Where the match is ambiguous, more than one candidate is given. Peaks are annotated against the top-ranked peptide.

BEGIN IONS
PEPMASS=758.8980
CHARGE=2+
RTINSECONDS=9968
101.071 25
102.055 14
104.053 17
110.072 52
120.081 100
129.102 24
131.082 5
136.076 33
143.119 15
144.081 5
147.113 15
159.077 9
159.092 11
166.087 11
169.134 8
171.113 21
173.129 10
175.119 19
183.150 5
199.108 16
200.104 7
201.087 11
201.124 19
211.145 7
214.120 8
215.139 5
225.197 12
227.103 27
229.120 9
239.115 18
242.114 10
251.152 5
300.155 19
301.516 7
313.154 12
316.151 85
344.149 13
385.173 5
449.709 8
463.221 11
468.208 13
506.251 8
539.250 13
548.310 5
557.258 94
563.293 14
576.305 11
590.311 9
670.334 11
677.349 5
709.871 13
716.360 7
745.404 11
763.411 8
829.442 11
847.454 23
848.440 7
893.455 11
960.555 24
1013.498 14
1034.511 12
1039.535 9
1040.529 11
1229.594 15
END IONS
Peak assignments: 102.055 imm(E) | 136.076 imm(Y) | 143.119 a2 | 171.113 b2 | 201.087 y2-H2O | 242.114 PGS internal | 300.155 b3 | 316.151 y3 | 385.173 y4-H2O | 463.221 b4 | 468.208 PGSPE internal | 539.250 y6-H2O | 548.310 a5 | 557.258 y6 | 576.305 b5 | 670.334 y7 | 829.442 b8-H2O | 847.454 b8 | 960.555 b9
Best hit: AVEYLLTGIPGSPEA
Certainty: 99%
Next best: none
Modifications: none; Molecular formula: C69H109N15O23; Calculated monoisotopic mass: 1515.7821 Da; Mass error: -0.4 ppm; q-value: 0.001; Source protein: UV excision repair protein RAD23 (RAD23A, A0A8V0XK64); Residues: 195-209; Taxon: Gallus gallus; Measured neutral mass: 1515.781 Da; Peptide ends: one end was not made by the enzyme; Residues whose order the peaks leave open: A1-V2, L6-G8, P10-S12, P13-A15

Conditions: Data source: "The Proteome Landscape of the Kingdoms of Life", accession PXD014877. Recorded for this sample: organism: Gallus gallus; fraction: high-pH fraction 7. Enzyme used for proteolysis: trypsin. Instrument: Q Exactive; fragmentation: HCD.